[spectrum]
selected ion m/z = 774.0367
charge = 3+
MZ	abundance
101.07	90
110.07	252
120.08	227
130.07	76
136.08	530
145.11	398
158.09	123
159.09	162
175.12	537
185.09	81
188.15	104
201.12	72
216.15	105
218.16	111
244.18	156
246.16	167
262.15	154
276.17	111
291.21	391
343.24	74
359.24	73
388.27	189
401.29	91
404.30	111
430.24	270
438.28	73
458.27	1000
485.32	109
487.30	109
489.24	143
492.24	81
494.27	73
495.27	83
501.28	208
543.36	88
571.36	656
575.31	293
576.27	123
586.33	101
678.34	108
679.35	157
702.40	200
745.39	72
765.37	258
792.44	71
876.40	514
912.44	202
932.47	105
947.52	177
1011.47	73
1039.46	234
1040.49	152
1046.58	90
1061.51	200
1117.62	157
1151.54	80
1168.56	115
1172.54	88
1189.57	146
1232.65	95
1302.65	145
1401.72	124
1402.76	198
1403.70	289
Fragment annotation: 175.12 y1 +R, 276.17 y2 +T, 492.24 y4 +SE, 678.34 y6 +SV, 765.37 y7 +S, 912.44 y8 +F, 1040.49 y9 +Q, 1168.56 y10 +Q, 246.16 b1 +[+144.1021]-T, 489.24 b3 +QD, 576.27 b4 +S, 876.40 b6 +WN, 1039.46 b7 +Y, 158.09 y1-17, 1151.54 y10-17, 218.16 a1, 101.07 imm(Q), 120.08 imm(F), 136.08 imm(Y), 159.09 imm(W), 145.11 whole tag
Proposed peptide: [+144.1021]-TQDSWNYLQQFSSVSETR
Confidence: secure
Modified residues: an iTRAQ 4-plex tag on the N-terminus
Molecular formula: C98[13C]3H150N27[15N]O35
Precursor mass error: -0.3 ppm
Bond coverage: 13 of 17
From protein: Glutamine rich 2 (Qrich2, A0A140LIY9)
Protein positions: 1583-1600

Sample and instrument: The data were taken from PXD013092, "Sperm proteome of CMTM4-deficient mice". Source organism: Mus musculus. The sample: material: sperm; itraq mix: Cmtm4 knockout and wild type. The sample was digested using trypsin. The peptides were measured on Q Exactive.